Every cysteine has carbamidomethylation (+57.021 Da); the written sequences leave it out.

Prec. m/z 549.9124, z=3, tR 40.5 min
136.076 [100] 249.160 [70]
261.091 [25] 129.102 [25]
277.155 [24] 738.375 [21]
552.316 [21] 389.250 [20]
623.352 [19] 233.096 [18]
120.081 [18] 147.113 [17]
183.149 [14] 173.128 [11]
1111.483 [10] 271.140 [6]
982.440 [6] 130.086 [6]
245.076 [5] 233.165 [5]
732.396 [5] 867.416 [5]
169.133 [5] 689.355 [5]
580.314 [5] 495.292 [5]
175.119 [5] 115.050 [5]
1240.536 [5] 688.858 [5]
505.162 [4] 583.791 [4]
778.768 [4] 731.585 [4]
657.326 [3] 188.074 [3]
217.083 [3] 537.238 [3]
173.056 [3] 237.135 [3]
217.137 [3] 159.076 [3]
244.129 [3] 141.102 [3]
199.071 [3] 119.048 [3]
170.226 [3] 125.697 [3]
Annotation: immonium Y = 136.076; a2 = 249.160; internal-ME = 261.091; y1-H2O = 129.102; b2 = 277.155; y5 = 738.375; y3 = 552.316; y2 = 389.250; y4 = 623.352; internal-ME-CO = 233.096; y1 = 147.113; y8 = 1111.483; y7 = 982.440; y1-NH3 = 130.086; internal-ED = 245.076; y6 = 867.416; y9 = 1240.536; internal-MEED = 505.162; internal-ED-CO = 217.083; b4 = 537.238
Top candidate: YLMEEDEDAYK(+114.04)K
Estimated confidence: very strong
Mods: a diglycine remnant of ubiquitin on K11 | Formula: C71H106N16O27S | Precursor mass error: +1.2 ppm | Matched intensity: 74% | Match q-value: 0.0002 | Protein: Large ribosomal subunit protein uL18 (Rpl5, P47962) | Taxon: Mus musculus | Observed mass: 1646.715 Da

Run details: Sample from Mus musculus. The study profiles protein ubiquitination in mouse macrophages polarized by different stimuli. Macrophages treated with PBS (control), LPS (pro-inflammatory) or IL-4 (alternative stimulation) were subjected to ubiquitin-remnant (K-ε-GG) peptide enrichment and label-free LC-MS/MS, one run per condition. Recorded for this sample: material: macrophages; treatment: lipopolysaccharide; extract: K-ε-GG ubiquitin remnant peptide enrichment. The peptides result from digestion with trypsin. Fragment spectra were generated by HCD and measured on Q Exactive.